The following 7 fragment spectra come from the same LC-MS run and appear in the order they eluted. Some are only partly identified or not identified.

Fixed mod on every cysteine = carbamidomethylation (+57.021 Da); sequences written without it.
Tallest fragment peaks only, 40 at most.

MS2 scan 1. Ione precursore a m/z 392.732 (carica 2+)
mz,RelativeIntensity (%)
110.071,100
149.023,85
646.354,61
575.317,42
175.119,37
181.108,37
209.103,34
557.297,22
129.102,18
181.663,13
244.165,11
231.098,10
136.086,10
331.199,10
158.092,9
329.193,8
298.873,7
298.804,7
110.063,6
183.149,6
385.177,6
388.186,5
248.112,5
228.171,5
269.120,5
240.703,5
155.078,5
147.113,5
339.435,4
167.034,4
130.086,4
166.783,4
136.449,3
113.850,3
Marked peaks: {"147.113": "y1", "244.165": "y2", "331.199": "y3", "557.297": "y5", "228.171": "b2", "129.102": "y1-H2O", "130.086": "y1-NH3"}
Proposed sequence: KVPESPK, probability 0.90

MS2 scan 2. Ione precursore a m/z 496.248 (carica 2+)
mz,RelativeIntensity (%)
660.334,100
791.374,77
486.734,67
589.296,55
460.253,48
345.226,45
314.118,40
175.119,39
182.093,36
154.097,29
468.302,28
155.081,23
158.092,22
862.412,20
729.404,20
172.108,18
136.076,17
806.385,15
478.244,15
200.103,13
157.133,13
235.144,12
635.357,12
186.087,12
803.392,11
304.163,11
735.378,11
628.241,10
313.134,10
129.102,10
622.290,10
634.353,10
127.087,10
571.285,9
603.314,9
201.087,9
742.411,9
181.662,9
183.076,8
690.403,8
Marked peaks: {"622.290": "y5", "735.378": "y6", "186.087": "b2", "129.102": "y1-H2O", "742.411": "y7-CH4SO", "158.092": "a2"}
Proposed sequence: NAALDVM[+15.9949]NK, probability 0.90
Probably mixed in: QAMAEDAVR, 2+, precursor 495.74. Ions: y1 175.119, b2 200.103, y3 345.226, y4 460.253, y5 589.296, y6 660.334, y7 791.374, y8 862.412

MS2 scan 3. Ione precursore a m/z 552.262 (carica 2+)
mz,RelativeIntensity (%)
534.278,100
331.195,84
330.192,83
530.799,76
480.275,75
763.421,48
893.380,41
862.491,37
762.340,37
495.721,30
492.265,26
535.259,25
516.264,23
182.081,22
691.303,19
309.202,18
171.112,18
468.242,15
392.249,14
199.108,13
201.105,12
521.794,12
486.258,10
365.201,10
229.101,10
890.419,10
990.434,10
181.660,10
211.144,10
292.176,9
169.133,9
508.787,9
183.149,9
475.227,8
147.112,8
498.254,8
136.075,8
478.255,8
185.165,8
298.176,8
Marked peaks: {"475.227": "y4", "691.303": "y6", "762.340": "y7", "893.380": "y8", "990.434": "y9", "495.721": "y9(2+)", "211.144": "b2", "183.149": "a2"}
Proposed sequence: LPMATDENGR, probability 0.99

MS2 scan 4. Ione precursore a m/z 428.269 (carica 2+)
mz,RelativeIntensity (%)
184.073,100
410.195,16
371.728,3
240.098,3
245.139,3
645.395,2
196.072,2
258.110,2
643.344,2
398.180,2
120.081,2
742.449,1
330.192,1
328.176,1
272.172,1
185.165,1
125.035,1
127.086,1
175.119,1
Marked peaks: {"645.395": "y6", "742.449": "y7", "371.728": "y7(2+)"}
Proposed sequence: LPANITVK, probability 0.90

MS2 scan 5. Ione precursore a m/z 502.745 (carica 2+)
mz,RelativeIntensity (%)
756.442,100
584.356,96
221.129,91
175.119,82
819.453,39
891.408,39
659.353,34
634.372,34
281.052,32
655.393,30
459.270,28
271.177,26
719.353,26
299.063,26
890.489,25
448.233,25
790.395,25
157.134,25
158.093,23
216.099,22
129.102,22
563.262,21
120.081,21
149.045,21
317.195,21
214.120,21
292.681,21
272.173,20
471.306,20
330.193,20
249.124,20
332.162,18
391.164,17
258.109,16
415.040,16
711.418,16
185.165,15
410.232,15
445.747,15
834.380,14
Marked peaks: {"175.119": "y1", "448.233": "y3", "563.262": "y4", "719.353": "y6", "834.380": "y7", "891.408": "y8", "158.093": "y1-NH3"}
Proposed sequence: LGDGVDWSR, probability 0.99
Probably mixed in: IAGQYAKPR, 2+, precursor 502.29. Ions: y2 272.173, y4 471.306, y5 634.372, y7 819.453, y8 890.489

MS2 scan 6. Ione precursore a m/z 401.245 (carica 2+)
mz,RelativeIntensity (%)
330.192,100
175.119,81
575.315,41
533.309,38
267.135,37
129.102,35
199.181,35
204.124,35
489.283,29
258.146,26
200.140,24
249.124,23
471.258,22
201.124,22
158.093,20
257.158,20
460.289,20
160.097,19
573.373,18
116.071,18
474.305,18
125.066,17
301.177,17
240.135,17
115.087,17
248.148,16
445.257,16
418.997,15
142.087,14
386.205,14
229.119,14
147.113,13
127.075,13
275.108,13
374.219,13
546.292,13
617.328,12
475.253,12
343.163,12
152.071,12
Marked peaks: {"175.119": "y1", "460.289": "y4", "573.373": "y5", "229.119": "b2", "158.093": "y1-NH3", "201.124": "a2"}
Proposed sequence: IDLTALR, probability 0.55; else LIDLATR, probability 0.30
Probably mixed in: KQDVLAAAEQK, 3+, precursor 400.89. Ions: y1 147.113, b2 257.158, b4 471.258, y4 475.253, y5 546.292, y6 617.328

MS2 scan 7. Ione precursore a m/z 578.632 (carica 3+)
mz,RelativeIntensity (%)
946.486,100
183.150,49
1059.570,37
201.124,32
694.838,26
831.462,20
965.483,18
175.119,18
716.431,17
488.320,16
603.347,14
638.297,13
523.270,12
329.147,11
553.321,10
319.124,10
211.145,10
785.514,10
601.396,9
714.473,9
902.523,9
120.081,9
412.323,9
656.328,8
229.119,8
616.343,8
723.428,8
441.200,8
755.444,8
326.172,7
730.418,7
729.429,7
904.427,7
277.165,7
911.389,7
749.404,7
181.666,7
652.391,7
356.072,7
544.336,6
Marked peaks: {"749.404": "y7", "965.483": "y9", "229.119": "b2", "656.328": "b6", "201.124": "a2"}
Proposed sequence: DIAEQVITDTTEAVTK, probability 0.90

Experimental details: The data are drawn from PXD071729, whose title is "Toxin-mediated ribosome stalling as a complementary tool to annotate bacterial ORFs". The biological material was derived from Mycobacterium tuberculosis H37Rv. Cleaved with trypsin. The measurements were made on Orbitrap Eclipse.